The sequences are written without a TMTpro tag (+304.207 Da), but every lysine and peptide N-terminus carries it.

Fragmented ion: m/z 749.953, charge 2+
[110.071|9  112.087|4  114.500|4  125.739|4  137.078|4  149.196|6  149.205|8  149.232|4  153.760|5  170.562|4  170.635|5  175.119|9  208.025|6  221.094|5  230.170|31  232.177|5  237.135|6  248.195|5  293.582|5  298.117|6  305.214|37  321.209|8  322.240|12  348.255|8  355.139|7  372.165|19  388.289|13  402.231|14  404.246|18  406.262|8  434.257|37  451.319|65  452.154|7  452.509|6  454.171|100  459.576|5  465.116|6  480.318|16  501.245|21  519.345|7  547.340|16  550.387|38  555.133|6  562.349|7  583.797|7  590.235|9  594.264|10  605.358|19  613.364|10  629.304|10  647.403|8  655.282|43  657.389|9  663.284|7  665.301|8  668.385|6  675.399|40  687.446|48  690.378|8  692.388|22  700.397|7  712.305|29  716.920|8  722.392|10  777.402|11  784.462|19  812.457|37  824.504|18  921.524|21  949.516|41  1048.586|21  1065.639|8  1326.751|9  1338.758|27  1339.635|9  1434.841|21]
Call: ELQHHVK - firm, 99%
Modified residues: only the fixed ones | Monoisotopic mass: 1497.8913 Da | Intensity explained: 43% | Precursor neutral mass: 1497.891 Da
Ions assigned: {"imm. H": 110.071, "whole tag": 305.214, "y4-NH3^2": 404.246, "a1": 406.262, "b1": 434.257, "y1": 451.319, "a2": 519.345, "b2": 547.340, "y2": 550.387, "a3": 647.403, "b3-H2O": 657.389, "b3": 675.399, "y3": 687.446, "a4": 784.462, "b4": 812.457, "y4": 824.504, "a5": 921.524, "b5": 949.516, "b6": 1048.586, "y6": 1065.639}

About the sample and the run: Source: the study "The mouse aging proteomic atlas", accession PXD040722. Species of origin: Mus musculus. Sample details: strain: C57BL/6J; genotype: wild type; mixed in run: ages 6, 15, 24 and 30 months. Proteolysis was carried out with trypsin. These spectra were measured on Orbitrap Fusion Lumos.